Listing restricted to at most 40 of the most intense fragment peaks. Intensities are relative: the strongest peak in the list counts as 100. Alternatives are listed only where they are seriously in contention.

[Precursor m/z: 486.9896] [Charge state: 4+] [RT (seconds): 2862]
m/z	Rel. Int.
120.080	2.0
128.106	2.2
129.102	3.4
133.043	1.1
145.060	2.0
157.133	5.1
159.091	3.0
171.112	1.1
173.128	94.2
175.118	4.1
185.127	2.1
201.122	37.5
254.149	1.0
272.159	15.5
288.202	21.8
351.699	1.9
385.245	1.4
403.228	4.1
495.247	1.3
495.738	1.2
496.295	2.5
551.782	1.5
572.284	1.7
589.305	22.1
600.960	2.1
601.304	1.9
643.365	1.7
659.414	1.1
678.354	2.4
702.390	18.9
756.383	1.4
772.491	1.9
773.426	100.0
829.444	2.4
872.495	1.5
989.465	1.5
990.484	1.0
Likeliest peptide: GSSDDKGPVLC(cam)WFHAIR - high
Modifications: carbamidomethylation on C11
Formula: C86H129N25O25S
Calculated monoisotopic mass: 1943.9312 Da
Share of listed intensity explained: 13%
Bonds covered: 9 of 16
Measured neutral mass: 1943.929 Da
Peaks accounted for:
175.12: y1
288.20: y2
496.30: y4
643.37: y5
829.44: y6
989.47: y7
551.78: y8++
678.35: y11++
600.96: y15+++
145.06: b2
120.08: imm F
133.04: imm C(cam)
159.09: imm W

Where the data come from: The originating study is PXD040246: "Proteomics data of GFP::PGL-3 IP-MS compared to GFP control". The sample under study is from Caenorhabditis elegans. Digestion of the proteins employed trypsin. Acquired on Orbitrap Exploris 480 with HCD.